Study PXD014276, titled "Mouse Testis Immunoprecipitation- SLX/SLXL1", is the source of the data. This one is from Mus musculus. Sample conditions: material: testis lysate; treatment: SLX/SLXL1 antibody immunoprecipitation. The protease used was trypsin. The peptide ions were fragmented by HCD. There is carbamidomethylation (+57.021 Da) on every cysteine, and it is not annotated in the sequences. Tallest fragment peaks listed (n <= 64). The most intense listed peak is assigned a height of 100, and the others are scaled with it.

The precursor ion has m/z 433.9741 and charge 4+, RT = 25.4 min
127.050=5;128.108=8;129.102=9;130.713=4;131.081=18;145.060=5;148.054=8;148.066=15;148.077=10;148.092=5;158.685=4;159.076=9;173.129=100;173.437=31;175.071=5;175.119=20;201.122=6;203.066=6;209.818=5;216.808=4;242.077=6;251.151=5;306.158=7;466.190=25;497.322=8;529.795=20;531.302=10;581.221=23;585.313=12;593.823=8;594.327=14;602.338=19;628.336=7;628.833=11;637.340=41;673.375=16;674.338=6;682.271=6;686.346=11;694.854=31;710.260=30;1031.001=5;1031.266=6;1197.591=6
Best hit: SIGSDSQGRATAANNKR 99%
Mods: none | Elemental formula: C67H117N27O27 | Theoretical neutral mass: 1731.8612 Da | Bonds covered: 9 of 16 | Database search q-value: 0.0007 | Protein: Pericentriolar material 1 protein (Pcm1, Q9R0L6) | Protein's organism: Mus musculus | Precursor neutral mass: 1731.867 Da | Residues whose order the peaks leave open: S1-I2, G3-S4, G8-T11, N14-K16
Fragment assignments: 127.050 int(GS-H2O), 145.060 int(GS), 173.129 a2, 175.071 int(SD-CO), 175.119 y1, 201.122 b2, 203.066 int(SD), 529.795 y10^2, 531.302 y4, 585.313 y5-NH3, 593.823 y11^2, 602.338 y5, 628.336 y12-H2O^2, 628.833 y12-NH3^2, 637.340 y12^2, 673.375 y6, 686.346 y13-NH3^2, 694.854 y13^2